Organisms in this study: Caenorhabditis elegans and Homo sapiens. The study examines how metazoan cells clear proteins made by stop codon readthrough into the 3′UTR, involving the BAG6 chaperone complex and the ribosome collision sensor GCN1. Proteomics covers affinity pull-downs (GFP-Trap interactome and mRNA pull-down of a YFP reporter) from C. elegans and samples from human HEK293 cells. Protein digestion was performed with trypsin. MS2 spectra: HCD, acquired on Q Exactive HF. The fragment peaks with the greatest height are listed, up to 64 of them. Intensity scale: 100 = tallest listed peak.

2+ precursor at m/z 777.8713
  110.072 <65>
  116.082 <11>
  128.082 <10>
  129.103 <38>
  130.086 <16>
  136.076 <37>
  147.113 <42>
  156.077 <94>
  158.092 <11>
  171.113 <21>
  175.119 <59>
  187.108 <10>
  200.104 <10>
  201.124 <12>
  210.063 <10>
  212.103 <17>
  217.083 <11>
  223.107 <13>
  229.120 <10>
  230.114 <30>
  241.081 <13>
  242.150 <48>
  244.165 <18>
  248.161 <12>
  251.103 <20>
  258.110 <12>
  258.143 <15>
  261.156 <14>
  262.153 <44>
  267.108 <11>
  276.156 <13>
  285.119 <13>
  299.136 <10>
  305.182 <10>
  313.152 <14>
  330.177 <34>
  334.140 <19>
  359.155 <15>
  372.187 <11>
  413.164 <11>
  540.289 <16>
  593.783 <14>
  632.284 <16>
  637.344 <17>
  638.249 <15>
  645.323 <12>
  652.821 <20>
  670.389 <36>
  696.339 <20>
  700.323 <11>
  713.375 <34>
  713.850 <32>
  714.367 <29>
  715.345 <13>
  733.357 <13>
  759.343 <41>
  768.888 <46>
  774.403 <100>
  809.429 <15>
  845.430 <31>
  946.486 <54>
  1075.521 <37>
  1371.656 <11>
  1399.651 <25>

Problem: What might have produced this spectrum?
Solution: YSTQETAPHRVEH
Conf.: 99%

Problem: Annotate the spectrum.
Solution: 110.07 imm(H), 136.08 imm(Y), 156.08 y1+, 223.11 a2+, 251.10 b2+, 267.11 y2-H2O+, 285.12 y2+, 334.14 b3-H2O+, 359.16 int(TQE), 540.29 y4+, 593.78 y10-NH3++, 652.82 y11++, 696.34 y12++, 700.32 b12++, 774.40 y6+, 845.43 y7+, 946.49 y8+, 1075.52 y9+, 1371.66 a12+, 1399.65 b12+

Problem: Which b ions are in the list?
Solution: b2 and b12.

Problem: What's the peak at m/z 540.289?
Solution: m/z 540.289 = y4+; the last 4 residues (RVEH), charge 1+.

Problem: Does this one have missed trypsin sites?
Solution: The count is 1, after R10.